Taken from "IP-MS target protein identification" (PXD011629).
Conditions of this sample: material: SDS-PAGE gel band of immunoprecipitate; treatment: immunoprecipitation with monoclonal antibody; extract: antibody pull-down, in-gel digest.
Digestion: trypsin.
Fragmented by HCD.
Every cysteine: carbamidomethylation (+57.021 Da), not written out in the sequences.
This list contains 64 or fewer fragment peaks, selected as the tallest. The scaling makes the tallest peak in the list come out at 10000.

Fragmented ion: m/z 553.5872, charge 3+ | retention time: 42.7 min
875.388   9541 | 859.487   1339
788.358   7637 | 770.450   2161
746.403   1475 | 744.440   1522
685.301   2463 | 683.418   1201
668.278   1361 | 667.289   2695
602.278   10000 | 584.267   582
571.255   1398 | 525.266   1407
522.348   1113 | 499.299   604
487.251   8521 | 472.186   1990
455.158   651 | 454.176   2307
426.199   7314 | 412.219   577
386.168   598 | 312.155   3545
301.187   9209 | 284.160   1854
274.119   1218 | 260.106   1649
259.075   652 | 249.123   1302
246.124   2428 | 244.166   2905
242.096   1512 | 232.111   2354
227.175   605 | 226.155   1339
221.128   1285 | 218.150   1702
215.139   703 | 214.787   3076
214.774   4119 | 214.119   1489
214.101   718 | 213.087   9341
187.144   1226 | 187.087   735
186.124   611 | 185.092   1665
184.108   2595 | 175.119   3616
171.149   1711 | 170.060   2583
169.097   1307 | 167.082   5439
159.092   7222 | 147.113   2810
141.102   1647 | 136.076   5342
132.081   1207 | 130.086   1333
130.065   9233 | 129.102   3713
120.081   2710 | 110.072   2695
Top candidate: QMPDVNVSWDGEGPK
Assignment confidence: very high
Mods: none
Chemical formula: C71H107N19O25S
Precursor mass error: -0.5 ppm
Matched intensity: 64%
Bonds covered: 11 of 14
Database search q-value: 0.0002
From protein: Pyruvate dehydrogenase protein X component, mitochondrial (PDHX, O00330)
Location: 342-356
Precursor neutral mass: 1657.740 Da
Annotation:
- y1-H2O, 129.10
- y1-NH3, 130.09
- y1, 147.11
- immonium W, 159.09
- int PD-CO, 185.09
- int VN-CO, 186.12
- int PD, 213.09
- int VN, 214.12
- y2-H2O, 226.16
- a2, 232.11
- b2-H2O, 242.10
- y2, 244.17
- int SW-CO, 246.12
- b2, 260.11
- int SW, 274.12
- y3-NH3, 284.16
- y3, 301.19
- int PDV, 312.16
- y7-NH3 2+, 386.17
- y4-H2O, 412.22
- int PDVN, 426.20
- b4-H2O, 454.18
- b4-NH3, 455.16
- b4, 472.19
- y5, 487.25
- int PDVNV, 525.27
- b5, 571.26
- y6-H2O, 584.27
- y6, 602.28
- b6-H2O, 667.29
- b6-NH3, 668.28
- b6, 685.30
- y7, 788.36
- y8, 875.39